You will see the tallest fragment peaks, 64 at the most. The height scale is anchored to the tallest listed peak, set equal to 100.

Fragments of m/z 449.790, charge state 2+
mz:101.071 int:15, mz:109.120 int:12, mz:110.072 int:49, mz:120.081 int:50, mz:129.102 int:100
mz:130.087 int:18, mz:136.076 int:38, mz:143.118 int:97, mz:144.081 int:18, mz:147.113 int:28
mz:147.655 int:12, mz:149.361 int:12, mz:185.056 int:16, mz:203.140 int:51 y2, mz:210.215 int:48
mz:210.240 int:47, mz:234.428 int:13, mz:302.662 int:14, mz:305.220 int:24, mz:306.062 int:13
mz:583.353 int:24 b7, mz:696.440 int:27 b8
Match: KALAAAGLLA (prob. 0.60)
Observed mass: 897.565 Da

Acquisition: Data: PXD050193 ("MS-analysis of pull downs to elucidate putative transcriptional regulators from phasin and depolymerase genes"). This sample is of Cupriavidus necator H16 origin. Biotinylated promoter DNA on streptavidin magnetic beads pulled down proteins from French-press lysates. Eluates were separated by SDS-PAGE, then in-gel reduced, alkylated and trypsin-digested, and desalted on C18 StageTips. Analysis used a 50 cm C18 nanoLC column on a Q Exactive HF, DDA top10 HCD. Recorded for this sample: strain: Re2058/pCB113 (derived from H16); material: promoter pull-down eluate from crude protein extract; medium: mineral salts medium with canola oil and urea; treatment: promoter DNA pull-down. Digestion: trypsin. Spectra from Q Exactive HF. Where isotope peaks gave a fragment's charge, it was converted to its singly charged m/z.